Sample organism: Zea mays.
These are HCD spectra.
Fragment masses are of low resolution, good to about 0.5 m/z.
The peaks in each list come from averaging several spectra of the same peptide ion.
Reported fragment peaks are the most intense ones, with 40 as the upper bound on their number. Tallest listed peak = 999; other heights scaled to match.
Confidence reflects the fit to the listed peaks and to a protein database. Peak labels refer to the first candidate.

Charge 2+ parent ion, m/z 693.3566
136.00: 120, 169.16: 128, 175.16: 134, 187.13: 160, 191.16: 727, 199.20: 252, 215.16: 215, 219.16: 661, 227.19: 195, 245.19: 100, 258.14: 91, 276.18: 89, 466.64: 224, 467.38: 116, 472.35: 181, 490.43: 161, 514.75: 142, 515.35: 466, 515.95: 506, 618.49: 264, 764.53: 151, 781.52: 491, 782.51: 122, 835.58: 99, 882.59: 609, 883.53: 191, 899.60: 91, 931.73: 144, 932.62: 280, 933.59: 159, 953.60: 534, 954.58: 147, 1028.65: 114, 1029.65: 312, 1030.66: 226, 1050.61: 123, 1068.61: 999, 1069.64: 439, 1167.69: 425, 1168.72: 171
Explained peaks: y1 (175.16) | y2 (276.18) | y4 (490.43) | y5 (618.49) | y6 (781.52) | y7 (882.59) | y8 (953.60) | y9 (1068.61) | y10 (1167.69) | b2 (219.16) | y4-H2O (472.35) | y6-NH3 (764.53) | y9-H2O (1050.61) | a2 (191.16) | y6 13C (782.51) | y7 13C (883.53) | y8 13C (954.58) | y9 13C (1069.64) | y10 13C (1168.72)
Possible peptides:
#1 AFVDATYQTLTR - very strong
PTMs: none; Explained intensity: 62%